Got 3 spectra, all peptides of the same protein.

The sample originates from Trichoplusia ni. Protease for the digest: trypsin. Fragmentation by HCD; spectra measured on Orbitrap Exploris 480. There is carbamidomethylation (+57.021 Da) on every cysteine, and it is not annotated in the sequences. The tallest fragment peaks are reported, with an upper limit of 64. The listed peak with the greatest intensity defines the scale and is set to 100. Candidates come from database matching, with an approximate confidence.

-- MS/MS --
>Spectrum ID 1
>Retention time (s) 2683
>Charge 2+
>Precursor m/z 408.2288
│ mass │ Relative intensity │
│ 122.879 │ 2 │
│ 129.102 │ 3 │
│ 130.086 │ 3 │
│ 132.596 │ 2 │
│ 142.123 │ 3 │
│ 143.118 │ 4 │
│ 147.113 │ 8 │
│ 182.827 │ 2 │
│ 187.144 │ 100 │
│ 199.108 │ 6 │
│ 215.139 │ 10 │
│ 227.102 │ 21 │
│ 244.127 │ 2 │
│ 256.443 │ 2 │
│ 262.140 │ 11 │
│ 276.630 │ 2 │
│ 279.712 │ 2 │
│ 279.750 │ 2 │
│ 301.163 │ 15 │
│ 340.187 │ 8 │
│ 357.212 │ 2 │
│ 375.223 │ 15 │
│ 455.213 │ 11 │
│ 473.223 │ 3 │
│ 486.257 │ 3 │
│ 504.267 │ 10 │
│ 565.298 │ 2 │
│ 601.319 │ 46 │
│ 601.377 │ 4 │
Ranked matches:
#1 TLPELDK	99%
Peak identities:
  147.113 y1
  262.140 y2
  375.223 y3
  504.267 y4
  601.319 y5
  301.163 y5^2+
  215.139 b2
  129.102 y1-H2O
  130.086 y1-NH3
  244.127 y2-H2O
  357.212 y3-H2O
  486.257 y4-H2O
  187.144 a2
  199.108 PE-CO internal
  227.102 PE internal
  340.187 LPE internal
  455.213 PELD internal

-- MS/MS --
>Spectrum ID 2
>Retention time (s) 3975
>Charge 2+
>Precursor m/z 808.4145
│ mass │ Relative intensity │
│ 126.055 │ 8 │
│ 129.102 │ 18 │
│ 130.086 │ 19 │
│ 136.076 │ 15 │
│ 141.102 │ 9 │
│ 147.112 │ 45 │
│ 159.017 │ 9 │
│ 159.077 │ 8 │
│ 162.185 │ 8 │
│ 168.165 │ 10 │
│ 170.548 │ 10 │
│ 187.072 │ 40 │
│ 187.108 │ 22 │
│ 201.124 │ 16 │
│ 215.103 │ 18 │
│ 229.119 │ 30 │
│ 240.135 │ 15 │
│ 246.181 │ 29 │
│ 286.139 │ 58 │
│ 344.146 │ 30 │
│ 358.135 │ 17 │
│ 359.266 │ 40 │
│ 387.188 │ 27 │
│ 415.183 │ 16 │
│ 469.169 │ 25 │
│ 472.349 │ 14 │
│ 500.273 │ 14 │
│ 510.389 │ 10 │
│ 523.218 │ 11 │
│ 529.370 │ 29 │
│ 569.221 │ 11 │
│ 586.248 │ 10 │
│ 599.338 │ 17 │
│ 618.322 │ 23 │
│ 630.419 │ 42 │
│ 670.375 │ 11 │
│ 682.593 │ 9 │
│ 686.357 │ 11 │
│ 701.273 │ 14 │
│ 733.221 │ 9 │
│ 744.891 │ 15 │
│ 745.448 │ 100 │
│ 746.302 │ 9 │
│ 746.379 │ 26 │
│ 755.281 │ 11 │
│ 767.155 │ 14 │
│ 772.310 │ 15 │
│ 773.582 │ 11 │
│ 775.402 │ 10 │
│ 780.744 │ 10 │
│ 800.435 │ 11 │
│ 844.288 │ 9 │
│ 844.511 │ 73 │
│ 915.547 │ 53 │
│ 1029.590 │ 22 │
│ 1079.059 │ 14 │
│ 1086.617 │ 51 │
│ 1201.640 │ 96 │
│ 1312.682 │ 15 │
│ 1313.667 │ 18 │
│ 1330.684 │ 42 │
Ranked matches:
#1 ADVEDGNAVDTGILVK	99%
Peak identities:
  147.112 y1
  246.181 y2
  359.266 y3
  472.349 y4
  529.370 y5
  630.419 y6
  745.448 y7
  844.511 y8
  915.547 y9
  1029.590 y10
  1086.617 y11
  1201.640 y12
  1330.684 y13
  187.072 b2
  286.139 b3
  415.183 b4
  701.273 b7
  772.310 b8
  129.102 y1-H2O
  130.086 y1-NH3
  1312.682 y13-H2O
  1313.667 y13-NH3
  569.221 b6-H2O
  755.281 b8-NH3
  159.077 a2
  387.188 a4
  187.108 DV-CO internal
  201.124 VE-CO internal
  215.103 DV internal
  229.119 VE internal
  344.146 DVE internal
  358.135 DGNA internal

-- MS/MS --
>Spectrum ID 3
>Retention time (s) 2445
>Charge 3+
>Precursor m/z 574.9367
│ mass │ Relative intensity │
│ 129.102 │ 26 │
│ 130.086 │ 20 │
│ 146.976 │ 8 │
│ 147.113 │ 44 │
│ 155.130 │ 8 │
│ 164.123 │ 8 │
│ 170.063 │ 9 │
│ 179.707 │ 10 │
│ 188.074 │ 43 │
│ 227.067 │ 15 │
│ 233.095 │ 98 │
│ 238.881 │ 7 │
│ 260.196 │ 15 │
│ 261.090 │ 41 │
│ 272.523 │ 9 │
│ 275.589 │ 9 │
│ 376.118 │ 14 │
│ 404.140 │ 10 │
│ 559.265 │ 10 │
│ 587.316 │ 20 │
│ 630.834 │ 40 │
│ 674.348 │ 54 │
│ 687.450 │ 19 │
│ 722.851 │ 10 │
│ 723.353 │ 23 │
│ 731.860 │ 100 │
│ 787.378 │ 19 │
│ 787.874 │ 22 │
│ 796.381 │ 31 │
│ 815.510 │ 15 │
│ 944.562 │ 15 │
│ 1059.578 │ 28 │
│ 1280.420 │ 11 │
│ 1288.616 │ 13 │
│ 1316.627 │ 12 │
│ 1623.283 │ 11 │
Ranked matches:
#1 MEDSSNDEQIRASIK	99%
Peak identities:
  147.113 y1
  260.196 y2
  687.450 y6
  815.510 y7
  944.562 y8
  1059.578 y9
  587.316 y10^2+
  630.834 y11^2+
  674.348 y12^2+
  731.860 y13^2+
  796.381 y14^2+
  261.090 b2
  376.118 b3
  129.102 y1-H2O
  130.086 y1-NH3
  722.851 y13-H2O^2+
  723.353 y13-NH3^2+
  787.378 y14-H2O^2+
  787.874 y14-NH3^2+
  233.095 a2
  404.140 DSSN internal

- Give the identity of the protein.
  Pre-mRNA-processing factor 39 isoform X1 (LOC113504863, A0A7E5WSK8).

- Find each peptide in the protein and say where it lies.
  MEDSSNDEQIRASIK (186-200), ADVEDGNAVDTGILVK (246-261), TLPELDK (392-398).

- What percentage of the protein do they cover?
  4%, that is 38 of 1007 residues.